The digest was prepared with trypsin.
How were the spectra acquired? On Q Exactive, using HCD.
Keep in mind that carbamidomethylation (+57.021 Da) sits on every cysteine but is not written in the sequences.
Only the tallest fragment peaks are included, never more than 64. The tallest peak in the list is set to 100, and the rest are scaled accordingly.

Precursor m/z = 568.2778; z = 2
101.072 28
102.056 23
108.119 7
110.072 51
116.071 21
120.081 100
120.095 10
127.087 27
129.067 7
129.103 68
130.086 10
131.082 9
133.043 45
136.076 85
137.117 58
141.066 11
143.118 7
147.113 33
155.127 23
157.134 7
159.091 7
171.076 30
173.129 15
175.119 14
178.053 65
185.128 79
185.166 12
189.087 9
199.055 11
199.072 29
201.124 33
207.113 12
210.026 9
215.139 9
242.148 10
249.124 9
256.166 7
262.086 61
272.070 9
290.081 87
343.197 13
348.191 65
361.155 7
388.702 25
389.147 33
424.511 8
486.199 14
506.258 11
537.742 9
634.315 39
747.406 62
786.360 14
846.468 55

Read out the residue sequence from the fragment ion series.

A precursor at m/z 568.2778 with charge 2+ means a neutral mass of 1134.541 Da.

In the y series, reading runs from the C-terminus and begins at water plus a proton (19.018):
y1 185.128: +166.110 = R(+10.01)
y2 256.166: +71.038 = A
y3 343.197: +87.031 = S
y4 506.258: +163.061 = Y
y5 634.315: +128.057 = Q
y6 747.406: +113.091 = L/I
y7 846.468: +99.062 = V
Gap from the last y ion to MH+: 289.08 = a mass that would fit C(+57.02) + E

b fragments, read from the N-terminus, starting with one proton (1.007):
b2 290.081: +289.074 = a mass that would fit C(+57.02) + E
b3 389.147: +99.066 = V

Result: [289.074 Da]VLQYSAR(+10), incomplete where a mass is shown. Any L could be I.

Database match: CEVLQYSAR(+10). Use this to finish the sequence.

C(cam)E weighs 289.073, for the gap of 289.074.
Peptide mass: 1134.537 Da (calculated).

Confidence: 99%
Ions assigned: Imm-Q at 101.072, Imm-E at 102.056, a1 at 133.043, Imm-Y at 136.076, y1 at 185.128, y2 at 256.166, a2 at 262.086, b2-H2O at 272.070, b2 at 290.081, y3 at 343.197, a3 at 361.155, b3 at 389.147, y4 at 506.258, y5 at 634.315, y6 at 747.406, y7 at 846.468